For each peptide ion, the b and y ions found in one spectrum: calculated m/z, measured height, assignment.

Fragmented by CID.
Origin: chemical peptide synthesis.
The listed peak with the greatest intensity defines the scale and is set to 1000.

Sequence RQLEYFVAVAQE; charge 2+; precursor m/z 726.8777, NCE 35
{276.12, 80} <y2>
{285.17, 20} <b2>
{347.16, 270} <y3>
{398.25, 20} <b3>
{446.22, 100} <y4>
{468.75, 50} <b7²⁺>
{504.27, 300} <b8²⁺>
{517.26, 210} <y5>
{527.29, 60} <b4>
{553.80, 490} <b9²⁺>
{589.32, 530} <b10²⁺>
{616.33, 80} <y6>
{653.35, 220} <b11²⁺>
{690.36, 150} <b5>
{763.40, 70} <y7>
{837.43, 110} <b6>
{926.46, 30} <y8>
{936.49, 400} <b7>
{1007.53, 410} <b8>
{1055.50, 10} <y9>
{1106.60, 1000} <b9>
{1177.64, 370} <b10>
{1296.65, 110} <y11>
{1305.69, 10} <b11>

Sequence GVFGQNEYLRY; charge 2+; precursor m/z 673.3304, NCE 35
{304.17, 40} <b3>
{338.18, 290} <y2>
{361.19, 20} <b4>
{451.27, 130} <y3>
{489.25, 40} <b5>
{493.24, 20} <y7²⁺>
{521.75, 10} <y8²⁺>
{582.79, 750} <b10²⁺>
{595.29, 1000} <y9²⁺>
{603.29, 30} <b6>
{614.33, 170} <y4>
{644.82, 20} <y10²⁺>
{732.33, 60} <b7>
{743.37, 90} <y5>
{857.42, 190} <y6>
{895.39, 50} <b8>
{985.47, 70} <y7>
{1008.48, 200} <b9>
{1042.50, 250} <y8>
{1164.58, 20} <b10>
{1189.56, 60} <y9>

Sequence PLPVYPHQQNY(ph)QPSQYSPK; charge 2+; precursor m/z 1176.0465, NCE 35
{407.27, 20} <b4>
{494.26, 30} <y4>
{570.33, 80} <b5>
{622.32, 20} <y5>
{709.35, 10} <y6>
{804.44, 40} <b7>
{806.40, 230} <y7>
{842.86, 180} <y13²⁺>
{891.39, 320} <y14²⁺>
{932.50, 60} <b8>
{934.46, 30} <y8>
{972.92, 210} <y15²⁺>
{1010.95, 10} <b16²⁺>
{1022.45, 140} <y16²⁺>
{1054.47, 80} <b17²⁺>
{1060.56, 50} <b9>
{1070.98, 1000} <y17²⁺>
{1102.99, 30} <b18²⁺>
{1127.52, 470} <y18²⁺>
{1291.54, 60} <y10>
{1417.63, 50} <b11>
{1545.69, 200} <b12>
{1684.71, 60} <y13>
{1729.77, 10} <b14>
{1781.76, 310} <y14>
{1857.83, 30} <b15>
{1944.83, 40} <y15>

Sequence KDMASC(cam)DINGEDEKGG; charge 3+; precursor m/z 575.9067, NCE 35
{244.13, 30} <b2>
{261.16, 100} <y3>
{267.12, 20} <b5²⁺>
{317.64, 60} <y6²⁺>
{346.15, 130} <y7²⁺>
{375.17, 70} <b3>
{390.20, 190} <y4>
{403.17, 630} <y8²⁺>
{404.65, 230} <b7²⁺>
{446.21, 240} <b4>
{459.71, 100} <y9²⁺>
{461.19, 380} <b8²⁺>
{505.23, 760} <y5>
{517.23, 40} <y10²⁺>
{518.22, 670} <b9²⁺>
{533.24, 200} <b5>
{546.73, 150} <b10²⁺>
{597.24, 110} <y11²⁺>
{611.25, 260} <b11²⁺>
{634.27, 260} <y6>
{640.76, 170} <y12²⁺>
{668.76, 110} <b12²⁺>
{676.28, 70} <y13²⁺>
{691.29, 840} <y7>
{693.27, 120} <b6>
{733.28, 180} <b13²⁺>
{741.80, 30} <y14²⁺>
{797.33, 260} <b14²⁺>
{799.31, 40} <y15²⁺>
{805.33, 1000} <y8>
{808.30, 800} <b7>
{825.84, 90} <b15²⁺>
{918.42, 20} <y9>
{921.38, 480} <b8>
{1033.44, 30} <y10>
{1035.42, 100} <b9>
{1092.44, 20} <b10>